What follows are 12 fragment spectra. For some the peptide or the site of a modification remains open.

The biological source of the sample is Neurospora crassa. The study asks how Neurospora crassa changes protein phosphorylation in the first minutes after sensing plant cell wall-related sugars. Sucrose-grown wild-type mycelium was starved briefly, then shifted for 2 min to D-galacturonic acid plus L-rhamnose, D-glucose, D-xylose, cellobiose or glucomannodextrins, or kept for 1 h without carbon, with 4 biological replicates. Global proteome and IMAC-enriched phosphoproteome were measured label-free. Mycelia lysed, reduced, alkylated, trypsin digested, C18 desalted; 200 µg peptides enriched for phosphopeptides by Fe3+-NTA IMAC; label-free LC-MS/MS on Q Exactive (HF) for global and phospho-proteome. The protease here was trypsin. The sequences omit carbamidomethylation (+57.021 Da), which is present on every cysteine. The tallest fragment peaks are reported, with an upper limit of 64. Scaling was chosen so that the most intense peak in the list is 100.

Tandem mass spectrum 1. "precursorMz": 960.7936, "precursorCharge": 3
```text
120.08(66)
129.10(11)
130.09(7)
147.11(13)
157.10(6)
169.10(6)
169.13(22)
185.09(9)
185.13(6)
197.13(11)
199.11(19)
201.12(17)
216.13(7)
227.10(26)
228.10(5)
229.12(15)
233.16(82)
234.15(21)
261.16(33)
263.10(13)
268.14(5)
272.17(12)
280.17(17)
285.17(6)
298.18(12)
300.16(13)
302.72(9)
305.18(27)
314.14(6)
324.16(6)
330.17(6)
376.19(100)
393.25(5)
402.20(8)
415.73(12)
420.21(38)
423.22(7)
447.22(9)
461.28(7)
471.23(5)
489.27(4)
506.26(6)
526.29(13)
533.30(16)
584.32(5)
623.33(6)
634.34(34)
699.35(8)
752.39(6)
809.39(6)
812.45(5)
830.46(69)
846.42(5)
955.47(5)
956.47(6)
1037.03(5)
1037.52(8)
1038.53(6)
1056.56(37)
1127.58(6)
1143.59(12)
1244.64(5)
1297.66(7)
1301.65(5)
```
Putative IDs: {"IFDLADQRPATS[Phospho]PSGTSPEPVTIDASK": 0.75, "IFDLADQRPAT[Phospho]SPSGTSPEPVTIDASK": 0.15, "IFDLADQRPATSPS[Phospho]GTSPEPVTIDASK": 0.10}
Protein match: Serine-threonine kinase receptor-associated protein (NCU00879, V5IQ04)
Fragment matches (first sequence):
- imm. F, 120.08
- y1-H2O, 129.10
- y1-NH3, 130.09
- y1, 147.11
- int. PS-CO, 157.10
- int. PA, 169.10
- int. PV-CO, 169.13
- int. PS, 185.09
- int. LA, 185.13
- int. PV, 197.13
- int. PE-CO, 199.11
- int. VT, 201.12
- y2-H2O, 216.13
- int. PE, 227.10
- int. DL, 229.12
- a2, 233.16
- y2, 234.15
- b2, 261.16
- int. FD, 263.10
- int. PVT-H2O, 280.17
- int. QR, 285.17
- int. PVT, 298.18
- int. DLA, 300.16
- y3, 305.18
- int. SPE, 314.14
- int. PEP, 324.16
- int. TID, 330.17
- b3, 376.19
- y4-H2O, 402.20
- y8²⁺, 415.73
- y4, 420.21
- int. PEPV, 423.22
- int. FDLA, 447.22
- a4, 461.28
- int. ADQR, 471.23
- b4, 489.27
- int. PVTID, 526.29
- y5, 533.30
- y6, 634.34
- y8-H2O, 812.45
- y8, 830.46
- b9-H2O, 1038.53
- b9, 1056.56
- b10, 1127.58
- y11, 1143.59
- y12, 1244.64
- b12-H3PO4, 1297.66
- y13, 1301.65

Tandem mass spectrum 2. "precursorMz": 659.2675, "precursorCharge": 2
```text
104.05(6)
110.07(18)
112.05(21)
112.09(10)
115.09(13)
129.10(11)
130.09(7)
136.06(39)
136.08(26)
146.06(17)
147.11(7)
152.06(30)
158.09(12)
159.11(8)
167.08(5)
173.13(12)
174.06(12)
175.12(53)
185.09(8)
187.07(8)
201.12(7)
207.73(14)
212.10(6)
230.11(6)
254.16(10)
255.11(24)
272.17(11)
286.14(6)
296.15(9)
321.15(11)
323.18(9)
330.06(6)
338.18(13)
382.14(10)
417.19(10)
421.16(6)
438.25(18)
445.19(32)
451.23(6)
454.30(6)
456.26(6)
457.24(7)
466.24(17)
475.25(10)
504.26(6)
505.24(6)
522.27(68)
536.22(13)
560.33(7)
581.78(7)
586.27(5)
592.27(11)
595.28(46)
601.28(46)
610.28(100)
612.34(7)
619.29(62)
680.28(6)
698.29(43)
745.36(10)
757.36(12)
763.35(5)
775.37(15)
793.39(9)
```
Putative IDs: {"[Acetyl]-MDRPSS[Phospho]PSYR": 0.85, "[Acetyl]-MDRPS[Phospho]SPSYR": 0.10}
Mass error: -1.2 ppm; Share of listed intensity explained: 46%; Bonds covered: 5 of 9; Protein match: Uncharacterized protein (NCU02362, Q7S4W4)
Fragment matches (first sequence):
- imm. M, 104.05
- imm. R-NH3, 112.09
- imm. Y, 136.08
- a1, 146.06
- y1-NH3, 158.09
- int. PS-H2O, 167.08
- b1, 174.06
- y1, 175.12
- int. PS, 185.09
- int. RP, 254.16
- y5-H3PO4²⁺, 296.15
- y2-NH3, 321.15
- y2, 338.18
- a3, 417.19
- b3, 445.19
- y8-H3PO4²⁺, 466.24
- y4-H2O, 504.26
- y4-NH3, 505.24
- y4, 522.27
- precursor-H3PO4²⁺, 610.28
- b6-H3PO4, 698.29
- y7-H3PO4, 775.37

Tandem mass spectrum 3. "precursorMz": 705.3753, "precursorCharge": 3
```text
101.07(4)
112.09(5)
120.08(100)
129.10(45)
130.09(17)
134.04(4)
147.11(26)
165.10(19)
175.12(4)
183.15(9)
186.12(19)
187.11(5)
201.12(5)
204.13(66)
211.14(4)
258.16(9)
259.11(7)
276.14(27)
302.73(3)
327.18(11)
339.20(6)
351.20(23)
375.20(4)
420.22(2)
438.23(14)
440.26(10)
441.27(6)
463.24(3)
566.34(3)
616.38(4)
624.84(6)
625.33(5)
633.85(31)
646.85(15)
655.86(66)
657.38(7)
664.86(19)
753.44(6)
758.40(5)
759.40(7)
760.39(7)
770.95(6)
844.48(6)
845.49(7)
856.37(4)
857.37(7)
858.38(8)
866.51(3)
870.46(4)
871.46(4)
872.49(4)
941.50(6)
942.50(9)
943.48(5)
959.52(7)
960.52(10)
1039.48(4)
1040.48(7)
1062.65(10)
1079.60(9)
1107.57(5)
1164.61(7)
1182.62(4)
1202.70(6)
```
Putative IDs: {"FQVTPIQAS[Phospho]PVLHTLVQR": 0.99}
Mass error: -2.1 ppm; Share of listed intensity explained: 25%; Bonds covered: 7 of 17; Protein match: SANT domain-containing protein (NCU10346, V5IN25)
Fragment matches:
- imm. Q, 101.07
- imm. R-NH3, 112.09
- imm. F, 120.08
- y1, 175.12
- b2-NH3, 259.11
- b2, 276.14
- int. PIQ, 339.20
- b3, 375.20
- y10-H3PO4²⁺, 566.34
- y5, 616.38
- y6, 753.44
- y14-H3PO4²⁺, 770.95
- y7, 866.51
- y15²⁺, 870.46
- y9, 1062.65
- y11-H3PO4, 1202.70

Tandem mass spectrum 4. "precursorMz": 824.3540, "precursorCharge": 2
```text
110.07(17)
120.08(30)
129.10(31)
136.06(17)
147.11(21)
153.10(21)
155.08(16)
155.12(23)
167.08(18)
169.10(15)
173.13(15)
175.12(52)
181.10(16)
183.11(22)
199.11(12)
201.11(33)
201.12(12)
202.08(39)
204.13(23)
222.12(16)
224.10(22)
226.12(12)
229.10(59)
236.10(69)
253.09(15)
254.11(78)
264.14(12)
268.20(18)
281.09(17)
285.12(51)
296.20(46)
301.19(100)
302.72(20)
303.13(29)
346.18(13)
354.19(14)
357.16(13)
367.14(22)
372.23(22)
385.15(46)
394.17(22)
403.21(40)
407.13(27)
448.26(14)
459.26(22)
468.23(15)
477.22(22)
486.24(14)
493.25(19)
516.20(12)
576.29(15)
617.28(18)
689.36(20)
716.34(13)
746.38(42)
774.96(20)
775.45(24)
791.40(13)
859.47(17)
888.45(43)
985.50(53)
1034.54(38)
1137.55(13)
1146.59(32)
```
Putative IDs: {"SS[Phospho]PMMPTFMVSAPGK": 0.55, "S[Phospho]SPMMPTFMVSAPGK": 0.45}
Protein match: Mevalonate kinase (NCU03633, Q1K7Q1)
Fragment matches (first sequence):
- imm. F, 120.08
- y1-H2O, 129.10
- y1, 147.11
- y2, 204.13
- int. APG, 226.12
- b3-H3PO4, 254.11
- y3, 301.19
- int. PTF, 346.18
- y4, 372.23
- b4-H3PO4, 385.15
- y5, 459.26
- int. MPTF, 477.22
- b5-H3PO4, 516.20
- int. PTFMV, 576.29
- y7, 689.36
- y10, 1034.54

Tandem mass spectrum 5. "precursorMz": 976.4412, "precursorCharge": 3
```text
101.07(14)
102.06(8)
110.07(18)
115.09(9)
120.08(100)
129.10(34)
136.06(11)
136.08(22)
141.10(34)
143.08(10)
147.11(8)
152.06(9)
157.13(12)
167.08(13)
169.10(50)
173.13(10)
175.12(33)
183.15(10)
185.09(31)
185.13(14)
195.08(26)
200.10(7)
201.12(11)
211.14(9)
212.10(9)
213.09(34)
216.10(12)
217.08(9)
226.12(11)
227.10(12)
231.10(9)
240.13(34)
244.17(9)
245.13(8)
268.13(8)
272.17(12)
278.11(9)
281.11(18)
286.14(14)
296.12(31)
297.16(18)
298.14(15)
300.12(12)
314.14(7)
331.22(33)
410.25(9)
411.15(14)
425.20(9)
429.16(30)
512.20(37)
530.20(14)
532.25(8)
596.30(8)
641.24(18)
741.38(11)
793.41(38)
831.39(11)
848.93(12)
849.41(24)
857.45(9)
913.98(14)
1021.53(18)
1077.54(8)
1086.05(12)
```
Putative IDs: {"[Acetyl]-STT[Phospho]DTEESQLQPAQLLVDAMSNDRR": 0.60, "[Acetyl]-STTDT[Phospho]EESQLQPAQLLVDAMSNDRR": 0.20, "[Acetyl]-S[Phospho]TTDTEESQLQPAQLLVDAMSNDRR": 0.15, "[Acetyl]-ST[Phospho]TDTEESQLQPAQLLVDAMSNDRR": 0.05}
Protein match: FAD-dependent oxidoreductase-like enzyme (NCU05559, Q7S704)
Fragment matches (first sequence):
- imm. Q, 101.07
- a1, 102.06
- y1, 175.12
- b2-H2O, 213.09
- b2, 231.10
- int. VDA, 286.14
- int. QPA, 297.16
- b3-H3PO4, 314.14
- y2, 331.22
- y7²⁺, 425.20
- b4-H3PO4, 429.16
- b5-H3PO4, 530.20
- y9²⁺, 532.25
- y14²⁺, 793.41
- y7-H2O, 831.39
- y15-NH3²⁺, 848.93
- y7, 849.41
- y15²⁺, 857.45
- y16²⁺, 913.98
- y18²⁺, 1021.53
- y19-NH3²⁺, 1077.54
- y19²⁺, 1086.05

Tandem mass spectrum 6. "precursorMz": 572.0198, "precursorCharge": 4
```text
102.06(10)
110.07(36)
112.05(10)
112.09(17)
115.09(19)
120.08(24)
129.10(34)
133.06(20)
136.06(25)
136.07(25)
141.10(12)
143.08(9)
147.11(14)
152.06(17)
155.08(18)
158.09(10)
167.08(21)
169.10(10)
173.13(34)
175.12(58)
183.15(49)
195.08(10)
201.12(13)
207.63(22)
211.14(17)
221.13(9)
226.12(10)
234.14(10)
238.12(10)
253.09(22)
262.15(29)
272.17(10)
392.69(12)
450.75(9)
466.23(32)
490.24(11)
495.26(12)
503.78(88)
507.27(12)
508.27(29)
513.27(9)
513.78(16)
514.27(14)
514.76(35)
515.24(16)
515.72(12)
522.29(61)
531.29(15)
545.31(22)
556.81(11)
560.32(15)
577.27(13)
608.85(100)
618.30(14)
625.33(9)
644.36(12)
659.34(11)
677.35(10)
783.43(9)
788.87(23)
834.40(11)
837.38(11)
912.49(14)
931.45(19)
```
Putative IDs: {"AASHLS[Phospho]S[Phospho]PSAPLPQRPQQPR": 0.40, "AAS[Phospho]HLSS[Phospho]PSAPLPQRPQQPR": 0.20, "AASHLSS[Phospho]PS[Phospho]APLPQRPQQPR": 0.15, "AAS[Phospho]HLS[Phospho]SPSAPLPQRPQQPR": 0.05, "something unlisted": 0.20}
Fragment matches (first sequence):
- imm. H, 110.07
- imm. R-NH3, 112.09
- a2, 115.09
- b2, 143.08
- y1-NH3, 158.09
- y1, 175.12
- y2, 272.17
- y8-NH3²⁺, 495.26
- y8²⁺, 503.78
- y9²⁺, 560.32
- y10²⁺, 608.85
- y11²⁺, 644.36

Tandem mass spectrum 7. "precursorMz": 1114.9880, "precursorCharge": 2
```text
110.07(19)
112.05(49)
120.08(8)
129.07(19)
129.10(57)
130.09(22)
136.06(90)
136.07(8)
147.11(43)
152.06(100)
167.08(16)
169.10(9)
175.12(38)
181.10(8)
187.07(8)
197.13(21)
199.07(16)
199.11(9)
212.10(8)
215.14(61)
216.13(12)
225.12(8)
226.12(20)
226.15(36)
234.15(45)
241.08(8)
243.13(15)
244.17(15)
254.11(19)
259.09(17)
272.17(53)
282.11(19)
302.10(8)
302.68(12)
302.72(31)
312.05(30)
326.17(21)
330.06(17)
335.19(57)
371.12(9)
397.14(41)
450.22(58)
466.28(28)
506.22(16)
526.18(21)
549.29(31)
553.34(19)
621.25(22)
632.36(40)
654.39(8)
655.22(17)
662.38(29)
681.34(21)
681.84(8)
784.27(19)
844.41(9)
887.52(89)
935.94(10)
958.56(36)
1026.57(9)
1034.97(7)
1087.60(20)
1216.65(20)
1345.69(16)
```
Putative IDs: {"EIT[Phospho]SEDEEEEAPKLVDTSK": 0.50, "EITS[Phospho]EDEEEEAPKLVDTSK": 0.45}
Protein match: FK506-binding protein 4 (fkr-4, Q7SCN0)
Fragment matches (first sequence):
- y1-H2O, 129.10
- y1-NH3, 130.09
- y1, 147.11
- a2, 215.14
- y2-H2O, 216.13
- b2-H2O, 225.12
- y2, 234.15
- b2, 243.13
- b3-H3PO4, 326.17
- y3, 335.19
- y4, 450.22
- y5, 549.29
- int. PKLVD, 553.34
- int. PKLVDT, 654.39
- y6, 662.38
- y8, 887.52
- y9, 958.56
- y10, 1087.60
- y11, 1216.65
- y12, 1345.69

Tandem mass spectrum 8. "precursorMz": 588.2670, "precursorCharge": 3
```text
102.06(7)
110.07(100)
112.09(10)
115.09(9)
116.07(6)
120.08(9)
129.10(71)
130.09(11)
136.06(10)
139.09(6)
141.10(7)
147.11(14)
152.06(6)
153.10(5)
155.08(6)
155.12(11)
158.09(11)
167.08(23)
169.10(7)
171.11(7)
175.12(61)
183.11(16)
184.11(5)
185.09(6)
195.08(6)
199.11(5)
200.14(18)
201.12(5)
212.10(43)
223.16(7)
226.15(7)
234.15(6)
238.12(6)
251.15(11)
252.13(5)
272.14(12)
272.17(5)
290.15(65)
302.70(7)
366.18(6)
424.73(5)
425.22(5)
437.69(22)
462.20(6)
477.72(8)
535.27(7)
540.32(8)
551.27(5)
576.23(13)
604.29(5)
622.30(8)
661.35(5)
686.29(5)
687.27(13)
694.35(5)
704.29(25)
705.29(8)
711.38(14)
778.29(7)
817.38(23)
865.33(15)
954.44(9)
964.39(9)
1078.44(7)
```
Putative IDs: {"KAS[Phospho]ISNGAHIQNGDDR": 0.60, "KASIS[Phospho]NGAHIQNGDDR": 0.35}
Protein match: Bromo domain-containing protein (NCU02078, Q7SEY6)
Fragment matches (first sequence):
- imm. H, 110.07
- imm. R-NH3, 112.09
- y1-NH3, 158.09
- y1, 175.12
- b2-NH3, 183.11
- b2, 200.14
- int. IS, 201.12
- int. HI-CO, 223.16
- int. HI, 251.15
- y2-H2O, 272.14
- y2, 290.15
- b9-H3PO4²⁺, 424.73
- y4, 462.20
- y8²⁺, 477.72
- y5, 576.23
- y6-H2O, 686.29
- y6-NH3, 687.27
- y6, 704.29
- b8-H3PO4, 711.38
- y7, 817.38
- y8, 954.44

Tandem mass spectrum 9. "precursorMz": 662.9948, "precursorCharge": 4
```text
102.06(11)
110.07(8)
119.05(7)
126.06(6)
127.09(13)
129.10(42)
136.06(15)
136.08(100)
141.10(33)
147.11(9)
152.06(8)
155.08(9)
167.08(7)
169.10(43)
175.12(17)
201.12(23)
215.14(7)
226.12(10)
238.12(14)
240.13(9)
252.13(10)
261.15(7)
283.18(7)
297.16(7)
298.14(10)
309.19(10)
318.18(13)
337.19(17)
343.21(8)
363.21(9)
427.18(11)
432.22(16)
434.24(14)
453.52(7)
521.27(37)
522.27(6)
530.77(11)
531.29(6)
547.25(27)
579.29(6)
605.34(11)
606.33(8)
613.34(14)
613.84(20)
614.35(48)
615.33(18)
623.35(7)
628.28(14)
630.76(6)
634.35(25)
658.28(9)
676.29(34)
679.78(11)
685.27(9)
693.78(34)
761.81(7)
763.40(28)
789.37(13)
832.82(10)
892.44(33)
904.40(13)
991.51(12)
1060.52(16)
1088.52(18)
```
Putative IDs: {"GPGVHHNFDDS[Phospho]DS[Phospho]GYDLEDNGNK": 0.70, "GPGVHHNFDDS[Phospho]DSGY[Phospho]DLEDNGNK": 0.15, "something unlisted": 0.15}
Protein match: Protein phosphatase 2C homolog 2 (NCU04600, V5INS2)
Fragment matches (first sequence):
- imm. E, 102.06
- imm. H, 110.07
- a2, 127.09
- y1-H2O, 129.10
- imm. Y, 136.08
- y1, 147.11
- b2, 155.08
- y2, 261.15
- y3, 318.18
- y4, 432.22
- y5, 547.25
- b12-H3PO4²⁺, 630.76
- y6-H2O, 658.28
- y6, 676.29
- y7, 789.37
- y8, 904.40

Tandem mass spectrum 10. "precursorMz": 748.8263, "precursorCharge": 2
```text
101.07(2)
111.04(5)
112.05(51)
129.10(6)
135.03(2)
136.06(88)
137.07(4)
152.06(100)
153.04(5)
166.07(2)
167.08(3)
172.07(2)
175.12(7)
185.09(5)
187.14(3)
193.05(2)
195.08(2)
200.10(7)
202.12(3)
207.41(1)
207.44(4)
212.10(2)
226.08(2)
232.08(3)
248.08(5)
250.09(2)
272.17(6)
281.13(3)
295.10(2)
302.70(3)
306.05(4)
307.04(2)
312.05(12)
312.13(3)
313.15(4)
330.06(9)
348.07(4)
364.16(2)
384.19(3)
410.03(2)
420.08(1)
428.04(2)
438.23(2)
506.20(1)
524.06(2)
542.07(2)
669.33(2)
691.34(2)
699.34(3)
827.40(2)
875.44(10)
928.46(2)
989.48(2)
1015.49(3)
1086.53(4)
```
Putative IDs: {"[Acetyl]-AAQASTSAAQS[Phospho]EPR": 0.75, "[Acetyl]-AAQASTS[Phospho]AAQSEPR": 0.10, "something unlisted": 0.15}
Protein match: type I protein arginine methyltransferase (prm-3, Q1K5I1)
Fragment matches (first sequence):
- imm. Q, 101.07
- b2-H2O, 167.08
- y1, 175.12
- b2, 185.09
- y2, 272.17
- b3, 313.15
- b4, 384.19
- y6-H3PO4, 669.33
- y8-H3PO4, 827.40
- y9-H3PO4, 928.46
- y10-H3PO4, 1015.49

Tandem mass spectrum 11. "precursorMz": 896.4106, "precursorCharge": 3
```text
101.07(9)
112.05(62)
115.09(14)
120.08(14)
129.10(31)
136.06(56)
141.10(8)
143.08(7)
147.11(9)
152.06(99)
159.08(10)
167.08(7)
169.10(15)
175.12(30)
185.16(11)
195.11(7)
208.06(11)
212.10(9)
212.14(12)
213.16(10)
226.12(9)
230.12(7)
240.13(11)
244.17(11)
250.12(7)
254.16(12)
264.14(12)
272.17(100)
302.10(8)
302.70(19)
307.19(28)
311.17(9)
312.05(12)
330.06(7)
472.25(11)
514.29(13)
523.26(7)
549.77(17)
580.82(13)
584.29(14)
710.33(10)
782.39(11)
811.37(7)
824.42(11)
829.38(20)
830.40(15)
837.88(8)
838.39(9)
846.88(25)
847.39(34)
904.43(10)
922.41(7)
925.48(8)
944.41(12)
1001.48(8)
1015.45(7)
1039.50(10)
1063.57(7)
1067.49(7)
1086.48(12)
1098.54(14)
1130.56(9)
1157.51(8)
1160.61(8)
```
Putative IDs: {"VLATQQPLDNTT[Phospho]PAAAADGANDAEPR": 0.60, "VLAT[Phospho]QQPLDNTTPAAAADGANDAEPR": 0.15, "VLATQQPLDNT[Phospho]TPAAAADGANDAEPR": 0.10}
Protein match: tRNA-specific adenosine deaminase (NCU01888, V5IQN6)
Fragment matches (first sequence):
- imm. Q, 101.07
- y1, 175.12
- a2, 185.16
- b2, 213.16
- int. PAA, 240.13
- y2-H2O, 254.16
- y2, 272.17
- int. PAAA, 311.17
- y4, 472.25
- y8-H2O, 811.37
- y8, 829.38
- y9, 944.41
- y10, 1015.45
- y11, 1086.48
- y12, 1157.51

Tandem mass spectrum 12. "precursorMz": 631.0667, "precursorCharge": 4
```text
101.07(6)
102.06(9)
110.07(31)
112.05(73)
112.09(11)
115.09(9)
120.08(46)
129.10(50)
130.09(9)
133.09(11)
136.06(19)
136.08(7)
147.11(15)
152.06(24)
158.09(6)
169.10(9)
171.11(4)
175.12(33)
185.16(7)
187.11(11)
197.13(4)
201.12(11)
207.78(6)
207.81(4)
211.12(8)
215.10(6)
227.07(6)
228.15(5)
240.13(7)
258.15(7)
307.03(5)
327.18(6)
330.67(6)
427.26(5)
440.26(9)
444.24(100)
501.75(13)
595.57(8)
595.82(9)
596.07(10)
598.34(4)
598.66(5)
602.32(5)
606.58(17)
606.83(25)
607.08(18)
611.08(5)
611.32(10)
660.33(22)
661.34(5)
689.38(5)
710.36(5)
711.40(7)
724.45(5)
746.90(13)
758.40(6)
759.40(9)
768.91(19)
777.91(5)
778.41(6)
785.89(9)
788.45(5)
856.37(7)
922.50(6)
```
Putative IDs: {"RTS[Phospho]LIGSRPSLVGDDARPAWMR": 0.60, "RT[Phospho]SLIGSRPSLVGDDARPAWMR": 0.20, "RTSLIGS[Phospho]RPSLVGDDARPAWMR": 0.10}
Protein match: LysM domain-containing protein (NCU16785, V5IM33)
Fragment matches (first sequence):
- imm. R-NH3, 112.09
- y1-NH3, 158.09
- y1, 175.12
- b3-H3PO4, 327.18
- y5²⁺, 330.67
- b8-H3PO4²⁺, 427.26
- b4-H3PO4, 440.26
- y7²⁺, 444.24
- y8²⁺, 501.75
- precursor-H3PO4⁴⁺, 606.58
- precursor-H3PO4⁴⁺ 13C, 606.83
- precursor-H3PO4⁴⁺ 13C2, 607.08
- y5, 660.33
- b14-H3PO4²⁺, 711.40
- b15-H3PO4²⁺, 768.91
- y14²⁺, 785.89